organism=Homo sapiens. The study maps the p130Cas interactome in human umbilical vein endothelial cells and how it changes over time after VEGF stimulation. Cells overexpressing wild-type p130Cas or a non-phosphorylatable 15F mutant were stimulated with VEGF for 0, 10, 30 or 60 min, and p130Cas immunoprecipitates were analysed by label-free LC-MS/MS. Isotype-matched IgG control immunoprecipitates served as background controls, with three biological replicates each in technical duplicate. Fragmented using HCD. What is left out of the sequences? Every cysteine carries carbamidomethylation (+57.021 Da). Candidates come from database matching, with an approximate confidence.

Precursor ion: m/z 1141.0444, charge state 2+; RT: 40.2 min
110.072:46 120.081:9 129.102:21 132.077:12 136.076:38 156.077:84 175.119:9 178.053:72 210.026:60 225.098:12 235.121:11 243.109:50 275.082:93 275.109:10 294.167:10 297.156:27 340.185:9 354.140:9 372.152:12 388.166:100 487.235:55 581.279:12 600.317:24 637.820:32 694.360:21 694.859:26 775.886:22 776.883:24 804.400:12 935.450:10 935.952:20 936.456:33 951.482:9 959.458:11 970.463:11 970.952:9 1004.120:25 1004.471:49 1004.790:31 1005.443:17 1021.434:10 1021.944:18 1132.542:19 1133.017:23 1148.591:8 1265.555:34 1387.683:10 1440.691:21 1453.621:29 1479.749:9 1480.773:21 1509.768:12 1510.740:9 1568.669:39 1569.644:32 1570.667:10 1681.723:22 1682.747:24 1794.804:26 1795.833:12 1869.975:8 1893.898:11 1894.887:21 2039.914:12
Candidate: NCIVLIDSTPYRQWYESH
Conf.: almost certain
Other contenders: nothing close
Modifications: only the fixed ones | Formula: C102H149N27O31S | Monoisotopic mass: 2280.0634 Da | Precursor mass error: +4.8 ppm | Matched intensity: 44% | Cleavages seen: 11 of 17 | Precursor neutral mass: 2280.074 Da
Fragment matches: 156.077 is y1, 243.109 is y2, 372.152 is y3, 1005.443 is y7, 1265.555 is y9, 1453.621 is y11, 1568.669 is y12, 1893.898 is y15, 275.082 is b2, 388.166 is b3, 487.235 is b4, 600.317 is b5, 225.098 is y2-H2O, 354.140 is y3-H2O, 1132.542 is p-NH3^2, 110.072 is imm. H, 136.076 is imm. Y, 1894.887 is y15 13C